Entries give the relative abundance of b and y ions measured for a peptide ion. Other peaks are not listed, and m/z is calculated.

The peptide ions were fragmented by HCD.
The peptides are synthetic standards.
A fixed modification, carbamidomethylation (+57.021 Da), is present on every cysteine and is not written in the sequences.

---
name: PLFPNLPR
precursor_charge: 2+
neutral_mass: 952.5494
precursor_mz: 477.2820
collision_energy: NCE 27
m_z: [211.144, 272.172, 298.679, 358.213, 372.214, 385.256, 499.299, 596.352, 743.420, 856.504]
RelativeIntensity: [699, 40, 110, 210, 190, 10, 40, 999, 699, 160]
annotation: ["b2", "y2", "y5++", "b3", "y6++", "y3", "y4", "y5", "y6", "y7"]

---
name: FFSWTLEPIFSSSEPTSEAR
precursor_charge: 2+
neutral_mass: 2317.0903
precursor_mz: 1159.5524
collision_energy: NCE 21
m_z: [175.119, 246.156, 295.144, 382.176, 462.231, 568.255, 660.331, 669.303, 704.341, 782.387, 789.374, 876.406, 911.430, 963.438, 968.968, 1008.483, 1012.484, 1050.470, 1121.567, 1197.538, 1268.635, 1310.622, 1355.667, 1407.675, 1442.699, 1529.731, 1536.718, 1649.802, 1658.774, 1750.849]
RelativeIntensity: [30, 30, 10, 30, 10, 20, 260, 50, 10, 100, 40, 90, 330, 80, 60, 20, 60, 180, 60, 140, 50, 20, 30, 999, 10, 20, 240, 80, 50, 60]
annotation: ["y1", "y2", "b2", "b3", "y4", "b4", "y6", "b5", "y13++", "b6", "y7", "y8", "b7", "y9", "y17++", "b8", "y18++", "y10", "b9", "y11", "b10", "y12", "b11", "y13", "b12", "b13", "y14", "y15", "b14", "y16"]

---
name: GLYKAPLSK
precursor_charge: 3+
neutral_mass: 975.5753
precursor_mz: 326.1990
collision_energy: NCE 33
m_z: [147.113, 171.113, 222.644, 234.145, 322.211, 334.176, 347.229, 403.742, 444.282, 462.271, 515.319, 533.308, 643.414]
RelativeIntensity: [346, 133, 93, 999, 53, 27, 240, 40, 746, 27, 679, 160, 160]
annotation: ["y1", "b2", "y4++", "y2", "y6++", "b3", "y3", "y7++", "y4", "b4", "y5", "b5", "y6"]

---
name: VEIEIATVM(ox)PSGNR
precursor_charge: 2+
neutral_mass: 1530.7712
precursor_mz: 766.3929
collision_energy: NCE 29
m_z: [175.119, 229.118, 342.202, 346.183, 471.245, 530.268, 531.274, 584.329, 655.366, 677.304, 756.414, 776.372, 855.482, 877.420, 948.457, 1061.541, 1190.583, 1303.667]
RelativeIntensity: [10, 709, 260, 20, 500, 699, 130, 120, 80, 569, 20, 300, 20, 619, 999, 440, 270, 100]
annotation: ["y1", "b2", "b3", "y3", "b4", "y5", "y10++", "b5", "b6", "y6", "b7", "y7", "b8", "y8", "y9", "y10", "y11", "y12"]

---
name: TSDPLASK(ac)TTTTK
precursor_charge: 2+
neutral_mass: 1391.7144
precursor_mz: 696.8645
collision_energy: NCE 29
m_z: [147.113, 189.087, 248.160, 304.114, 349.208, 401.167, 450.256, 496.785, 514.251, 545.311, 551.304, 585.288, 602.825, 623.812, 672.320, 721.409, 808.441, 879.478, 992.562, 1089.615, 1204.642, 1291.674]
RelativeIntensity: [50, 60, 30, 130, 40, 70, 60, 20, 60, 999, 100, 110, 120, 10, 10, 100, 440, 579, 130, 460, 110, 10]
annotation: ["y1", "b2", "y2", "b3", "y3", "b4", "y4", "y9++", "b5", "y10++", "y5", "b6", "y11++", "b12++", "b7", "y6", "y7", "y8", "y9", "y10", "y11", "y12"]